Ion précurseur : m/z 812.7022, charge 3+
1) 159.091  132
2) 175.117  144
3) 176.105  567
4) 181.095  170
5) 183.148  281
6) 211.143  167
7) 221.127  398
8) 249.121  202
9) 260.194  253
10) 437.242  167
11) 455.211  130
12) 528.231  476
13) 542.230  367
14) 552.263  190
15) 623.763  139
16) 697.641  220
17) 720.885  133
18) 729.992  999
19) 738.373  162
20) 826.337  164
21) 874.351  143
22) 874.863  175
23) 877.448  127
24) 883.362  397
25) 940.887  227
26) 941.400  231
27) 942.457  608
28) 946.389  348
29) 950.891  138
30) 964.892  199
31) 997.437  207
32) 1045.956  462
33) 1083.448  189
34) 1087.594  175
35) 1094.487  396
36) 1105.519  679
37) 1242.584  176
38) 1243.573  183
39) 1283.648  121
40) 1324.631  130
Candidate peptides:
1) FTPPLEDSC[+57.0215]FHYGFNSNYLK | 90%
Mods: carbamidomethylation on C9 | Elemental formula: C113H154N26O33S | Precursor mass error: -1.8 ppm | Share of listed intensity explained: 51% | Cleavages seen: 9 of 19 | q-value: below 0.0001 | Protein: Epoxide hydrolase 1 (EPHX1, P07099) | Organism: Homo sapiens | Precursor neutral mass: 2435.085 Da | Stretches of unproven order: F1-T2, E6-F10, G13-F14, N15-Y18, L19-K20
Peak annotations: 221.127 (a2) | 249.121 (b2) | 260.194 (y2) | 455.211 (internal-PLED) | 552.263 (internal-PPLED) | 697.641 (y17³⁺) | 729.992 (y18³⁺) | 738.373 (y6) | 940.887 (y15²⁺) | 941.400 (b16-H2O²⁺) | 942.457 (y8) | 997.437 (y16²⁺) | 1045.956 (y17²⁺) | 1094.487 (y18²⁺) | 1105.519 (y9) | 1242.584 (y10)

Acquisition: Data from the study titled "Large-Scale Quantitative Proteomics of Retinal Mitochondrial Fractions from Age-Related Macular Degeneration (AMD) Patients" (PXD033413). The sample was obtained from Homo sapiens. Recorded for this sample: material: retinal pigment epithelium, organelle-enriched fraction; clinical group: early AMD (Minnesota Grading System stage 2). Enzyme: trypsin. Mass spectrometer: Orbitrap Fusion Lumos.